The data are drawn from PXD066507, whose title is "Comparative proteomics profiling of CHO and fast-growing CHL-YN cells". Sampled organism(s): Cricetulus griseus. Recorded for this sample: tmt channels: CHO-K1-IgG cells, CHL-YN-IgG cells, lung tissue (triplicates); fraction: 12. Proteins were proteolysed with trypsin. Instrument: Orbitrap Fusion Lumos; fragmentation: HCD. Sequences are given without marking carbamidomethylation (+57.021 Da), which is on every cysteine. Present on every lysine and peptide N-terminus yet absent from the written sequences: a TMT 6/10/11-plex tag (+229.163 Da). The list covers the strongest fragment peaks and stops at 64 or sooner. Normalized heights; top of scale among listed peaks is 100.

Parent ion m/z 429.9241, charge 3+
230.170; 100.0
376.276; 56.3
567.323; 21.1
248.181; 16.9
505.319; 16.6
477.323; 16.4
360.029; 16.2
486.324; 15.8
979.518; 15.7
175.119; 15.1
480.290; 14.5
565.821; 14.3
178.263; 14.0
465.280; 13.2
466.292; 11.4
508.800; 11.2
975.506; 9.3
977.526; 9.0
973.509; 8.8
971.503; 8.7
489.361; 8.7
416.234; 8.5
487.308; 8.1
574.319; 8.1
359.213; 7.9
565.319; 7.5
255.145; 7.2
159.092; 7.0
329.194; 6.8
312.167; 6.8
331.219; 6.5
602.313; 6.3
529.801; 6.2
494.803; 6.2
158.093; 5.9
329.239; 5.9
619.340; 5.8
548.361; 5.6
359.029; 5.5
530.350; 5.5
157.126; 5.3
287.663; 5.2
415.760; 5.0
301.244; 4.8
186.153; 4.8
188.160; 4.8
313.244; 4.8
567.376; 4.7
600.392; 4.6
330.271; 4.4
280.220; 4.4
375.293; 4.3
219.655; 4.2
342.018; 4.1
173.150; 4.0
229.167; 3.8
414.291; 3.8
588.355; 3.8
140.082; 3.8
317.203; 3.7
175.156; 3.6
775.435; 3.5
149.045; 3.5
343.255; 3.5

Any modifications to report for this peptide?
No, there is none to report.

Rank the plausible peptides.
EGWKGPR
Reliability: 98%

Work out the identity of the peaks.
y1-NH3 158.093 | immonium W 159.092 | y1 175.119 | tag ion 230.170 | y2-NH3 255.145 | y3-NH3 312.167 | y3 329.194 | a1 331.219 | b1 359.213 | b2 416.234 | y6++ 465.280 | b4++ 480.290 | b5++ 508.800 | a3 574.319 | b3 602.313